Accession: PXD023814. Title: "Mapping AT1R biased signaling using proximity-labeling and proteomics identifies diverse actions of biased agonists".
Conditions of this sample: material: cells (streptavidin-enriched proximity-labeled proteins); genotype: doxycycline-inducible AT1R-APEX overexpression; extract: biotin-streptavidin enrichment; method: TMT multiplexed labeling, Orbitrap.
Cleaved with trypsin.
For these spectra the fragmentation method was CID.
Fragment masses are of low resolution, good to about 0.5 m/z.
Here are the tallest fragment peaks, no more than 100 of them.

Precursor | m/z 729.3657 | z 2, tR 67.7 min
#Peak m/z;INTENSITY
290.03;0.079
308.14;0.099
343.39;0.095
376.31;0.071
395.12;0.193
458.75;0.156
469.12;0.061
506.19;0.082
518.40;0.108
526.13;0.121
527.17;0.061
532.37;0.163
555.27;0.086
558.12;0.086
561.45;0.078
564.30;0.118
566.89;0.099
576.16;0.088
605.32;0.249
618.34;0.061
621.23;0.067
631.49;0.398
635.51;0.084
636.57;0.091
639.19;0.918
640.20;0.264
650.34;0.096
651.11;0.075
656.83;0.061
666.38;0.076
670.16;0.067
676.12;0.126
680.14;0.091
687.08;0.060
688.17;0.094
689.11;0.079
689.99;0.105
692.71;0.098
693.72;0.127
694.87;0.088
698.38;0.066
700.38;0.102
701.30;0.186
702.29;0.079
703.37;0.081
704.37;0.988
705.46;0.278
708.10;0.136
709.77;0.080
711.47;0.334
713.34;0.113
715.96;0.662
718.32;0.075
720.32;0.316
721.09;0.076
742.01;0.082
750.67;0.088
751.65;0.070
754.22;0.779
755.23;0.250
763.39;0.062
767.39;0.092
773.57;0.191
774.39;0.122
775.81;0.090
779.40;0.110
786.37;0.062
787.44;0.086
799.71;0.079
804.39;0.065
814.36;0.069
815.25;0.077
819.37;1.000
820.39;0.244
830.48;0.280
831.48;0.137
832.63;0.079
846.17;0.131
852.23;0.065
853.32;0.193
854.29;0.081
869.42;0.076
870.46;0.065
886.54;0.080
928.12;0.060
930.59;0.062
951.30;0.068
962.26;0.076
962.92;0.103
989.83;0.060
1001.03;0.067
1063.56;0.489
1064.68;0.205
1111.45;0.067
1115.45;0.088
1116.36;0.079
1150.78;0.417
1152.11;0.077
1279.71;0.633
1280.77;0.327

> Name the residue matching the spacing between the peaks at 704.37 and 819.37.
They sit 115.00 apart, and that matches aspartate (D) (residue mass 115.03).

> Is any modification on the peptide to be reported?
Yes, report a TMT 6/10/11-plex tag on the N-terminus and carbamidomethylation on C10.

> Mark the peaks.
{"y2 +EC(+57.02)": 308.14, "y3 +S": 395.12, "y5 +PF": 639.19, "y6 +D": 754.22, "y7 +V": 853.32, "y9 +YV": 1115.45, "b2 +(+229.16)-IY": 506.19, "b3 +V": 605.32, "b4 +V": 704.37, "b5 +D": 819.37, "b7 +PF": 1063.56, "b8 +S": 1150.78, "b9 +E": 1279.71, "y2-H2O": 290.03, "y5-H2O": 621.23, "p-H2O^2+": 720.32, "y5 M+1": 640.20, "b4 M+1": 705.46, "y6 M+1": 755.23, "b5 M+1": 820.39, "y7 M+1": 854.29, "b7 M+1": 1064.68, "y9 M+1": 1116.36, "b9 M+1": 1280.77}

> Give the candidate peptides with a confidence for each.
(+229.16)-IYVVDPFSEC(+57.02)
How sure: 99%
Close rivals: none